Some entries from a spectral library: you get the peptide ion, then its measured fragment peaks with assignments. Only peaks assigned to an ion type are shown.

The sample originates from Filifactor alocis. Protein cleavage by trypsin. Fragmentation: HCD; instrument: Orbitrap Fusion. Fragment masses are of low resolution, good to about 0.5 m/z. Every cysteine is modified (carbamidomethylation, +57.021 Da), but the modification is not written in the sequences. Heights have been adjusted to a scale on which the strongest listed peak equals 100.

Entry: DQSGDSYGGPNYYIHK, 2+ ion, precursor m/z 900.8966
216.1 : 10 <a2+>, 226.9 : 13 <b2-NH3+>, 244.0 : 47 <b2+>, 266.1 : 11 <y2-H2O+>, 313.1 : 10 <b3-H2O+>,
371.0 : 7 <b4-NH3+>, 397.1 : 13 <y3+>, 560.3 : 18 <y4+>, 572.1 : 11 <b6-H2O+>, 606.4 : 17 <y10++>,
640.7 : 8 <y11-H2O++>, 723.2 : 8 <y5+>, 735.8 : 12 <y13++>, 779.2 : 13 <y14++>, 843.6 : 8 <y15++>,
892.0 : 22 <prec-H2O++>, 934.3 : 24 <y7+>, 935.4 : 12 <y7+ 13C>, 991.4 : 14 <y8+>, 992.3 : 10 <y8+ 13C>,
1048.4 : 100 <y9+>, 1049.4 : 31 <y9+ 13C>, 1211.4 : 29 <y10+>, 1212.4 : 21 <y10+ 13C>, 1241.5 : 8 <b12+>,
1298.5 : 29 <y11+>, 1299.4 : 11 <y11+ 13C>, 1470.6 : 12 <y13+>, 1471.7 : 14 <y13+ 13C>, 1557.6 : 22 <y14+>,
1558.7 : 19 <y14+ 13C>
Chance of being right: 99%